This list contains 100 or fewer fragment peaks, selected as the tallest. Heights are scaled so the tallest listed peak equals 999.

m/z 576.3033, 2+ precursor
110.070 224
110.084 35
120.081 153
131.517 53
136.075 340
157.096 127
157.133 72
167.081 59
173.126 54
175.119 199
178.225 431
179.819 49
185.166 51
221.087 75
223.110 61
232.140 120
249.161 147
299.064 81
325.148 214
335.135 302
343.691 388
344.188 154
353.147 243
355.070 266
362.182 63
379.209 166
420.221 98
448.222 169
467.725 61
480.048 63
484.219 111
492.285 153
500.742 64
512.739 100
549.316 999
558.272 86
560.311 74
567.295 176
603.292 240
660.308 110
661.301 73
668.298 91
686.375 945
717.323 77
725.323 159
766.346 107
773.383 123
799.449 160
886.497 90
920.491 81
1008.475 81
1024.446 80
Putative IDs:
* [Gln->pyro-Glu]-QGPSLHGLFGR (99%)
Modifications: cyclisation to pyroglutamate on the N-terminus
Calculated mass: 1150.5883 Da
Matched intensity: 60%
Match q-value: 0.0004
Source protein: Uncharacterized protein (I4F81_006421, A0ACC3C139)
Position in protein: 217-227
Precursor neutral mass: 1150.592 Da
Order not shown by the fragments: Q1-P3
Peak identities:
* 175.119 = y1
* 232.140 = y2
* 379.209 = y3
* 492.285 = y4
* 549.316 = y5
* 686.375 = y6
* 343.691 = y6++
* 799.449 = y7
* 886.497 = y8
* 353.147 = b4
* 603.292 = b6
* 660.308 = b7
* 773.383 = b8
* 362.182 = y3-NH3
* 335.135 = b4-H2O
* 448.222 = b5-H2O
* 325.148 = a4
* 567.295 = precursor-H2O++
* 110.070 = immonium H
* 120.081 = immonium F

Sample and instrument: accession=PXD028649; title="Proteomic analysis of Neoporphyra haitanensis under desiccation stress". Taxon: Pyropia haitanensis. Sample conditions: material: thalli; treatment: desiccation to 5% relative water content. Proteins were proteolysed with trypsin. Instrument and fragmentation method: Orbitrap Fusion Lumos, HCD.